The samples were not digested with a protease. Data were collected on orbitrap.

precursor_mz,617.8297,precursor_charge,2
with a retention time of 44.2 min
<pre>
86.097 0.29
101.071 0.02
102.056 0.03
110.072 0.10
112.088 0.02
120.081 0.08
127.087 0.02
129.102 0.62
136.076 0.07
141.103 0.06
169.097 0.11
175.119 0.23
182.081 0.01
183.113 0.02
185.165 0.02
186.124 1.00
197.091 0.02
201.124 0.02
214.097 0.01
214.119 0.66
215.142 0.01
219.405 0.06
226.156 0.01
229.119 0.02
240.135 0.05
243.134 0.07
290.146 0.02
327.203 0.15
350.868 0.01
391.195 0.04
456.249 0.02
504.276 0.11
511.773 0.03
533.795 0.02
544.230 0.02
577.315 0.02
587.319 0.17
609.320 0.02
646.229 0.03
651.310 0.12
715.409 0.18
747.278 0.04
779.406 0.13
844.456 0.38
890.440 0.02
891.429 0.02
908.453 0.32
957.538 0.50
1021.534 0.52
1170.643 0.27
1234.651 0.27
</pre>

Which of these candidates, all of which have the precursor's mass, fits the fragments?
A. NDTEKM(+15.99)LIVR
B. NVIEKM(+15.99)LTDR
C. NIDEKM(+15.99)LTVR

B, peptide NVIEKM(+15.99)LTDR. Matches among the b and y ions: 1 for A, 12 for B and 1 for C.

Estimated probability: 0.99
Peak annotations:
* 86.097 = immonium L/I
* 102.056 = immonium E
* 112.088 = immonium R-NH3
* 175.119 = y1
* 186.124 = a2
* 197.091 = b2-NH3
* 214.119 = b2
* 215.142 = int(LT)
* 243.134 = int(IE)
* 290.146 = y2
* 327.203 = b3
* 391.195 = y3
* 456.249 = b4
* 504.276 = y4
* 587.319 = y5-CH4SO
* 609.320 = parent-NH3(2+)
* 651.310 = y5
* 715.409 = y6-CH4SO
* 779.406 = y6
* 844.456 = b7
* 890.440 = y7-H2O
* 891.429 = y7-NH3
* 908.453 = y7
* 957.538 = y8-CH4SO
* 1021.534 = y8
* 1234.651 = parent